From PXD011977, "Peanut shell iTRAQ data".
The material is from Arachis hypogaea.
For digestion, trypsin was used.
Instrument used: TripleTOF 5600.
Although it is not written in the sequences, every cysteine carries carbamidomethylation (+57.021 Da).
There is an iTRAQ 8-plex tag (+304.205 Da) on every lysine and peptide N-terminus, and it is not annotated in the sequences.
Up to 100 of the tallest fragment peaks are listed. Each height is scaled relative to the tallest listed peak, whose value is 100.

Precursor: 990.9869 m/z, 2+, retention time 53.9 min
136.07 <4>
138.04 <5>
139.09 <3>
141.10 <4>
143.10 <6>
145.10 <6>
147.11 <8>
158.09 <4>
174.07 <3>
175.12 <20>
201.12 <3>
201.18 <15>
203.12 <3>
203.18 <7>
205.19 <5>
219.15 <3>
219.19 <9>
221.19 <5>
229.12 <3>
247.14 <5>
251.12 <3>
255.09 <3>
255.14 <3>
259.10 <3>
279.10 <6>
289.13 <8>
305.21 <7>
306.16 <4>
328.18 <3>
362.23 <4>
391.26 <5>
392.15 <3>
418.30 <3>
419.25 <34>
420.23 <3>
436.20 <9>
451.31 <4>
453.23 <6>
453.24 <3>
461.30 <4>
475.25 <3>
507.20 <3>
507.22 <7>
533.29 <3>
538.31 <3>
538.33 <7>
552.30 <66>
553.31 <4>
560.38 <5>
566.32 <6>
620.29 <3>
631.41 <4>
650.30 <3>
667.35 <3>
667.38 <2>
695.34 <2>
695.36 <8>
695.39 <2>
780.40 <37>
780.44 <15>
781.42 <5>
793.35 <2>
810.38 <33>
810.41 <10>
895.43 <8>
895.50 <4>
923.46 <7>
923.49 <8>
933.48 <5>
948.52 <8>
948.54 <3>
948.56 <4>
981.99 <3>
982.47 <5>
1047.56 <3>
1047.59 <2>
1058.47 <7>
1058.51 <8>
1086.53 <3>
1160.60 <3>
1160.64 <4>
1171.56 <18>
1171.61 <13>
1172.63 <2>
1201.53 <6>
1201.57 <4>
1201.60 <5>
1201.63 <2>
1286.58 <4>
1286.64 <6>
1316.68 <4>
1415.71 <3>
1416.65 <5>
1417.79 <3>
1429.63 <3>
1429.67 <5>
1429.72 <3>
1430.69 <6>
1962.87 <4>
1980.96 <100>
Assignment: NFEDIYDLDVFMR
Posterior probability: 99%
Alternative assignments: none
Modified residues: only the fixed ones | Bonds covered: 11 of 12 | Order taken from the database: L8-D9
Peak labels: 136.07 (imm(Y)), 158.09 (y1-NH3+), 175.12 (y1+), 289.13 (y2-NH3+), 305.21 (cleaved tag), 306.16 (y2+), 328.18 (int. LDV), 391.26 (a1+), 419.25 (b1+), 436.20 (y3-NH3+), 453.23 (y3+), 538.33 (a2+), 552.30 (y4+), 566.32 (b2+), 650.30 (y5-NH3+), 667.38 (a3+), 695.36 (b3+), 780.40 (y6+), 793.35 (b4-NH3+), 810.38 (b4+), 895.43 (y7+), 923.49 (b5+), 981.99 (precursor-H2O++), 982.47 (precursor-NH3++), 1058.51 (y8+), 1086.53 (b6+), 1171.56 (y9+), 1201.57 (b7+), 1429.67 (b9+), 1980.96 (precursor+)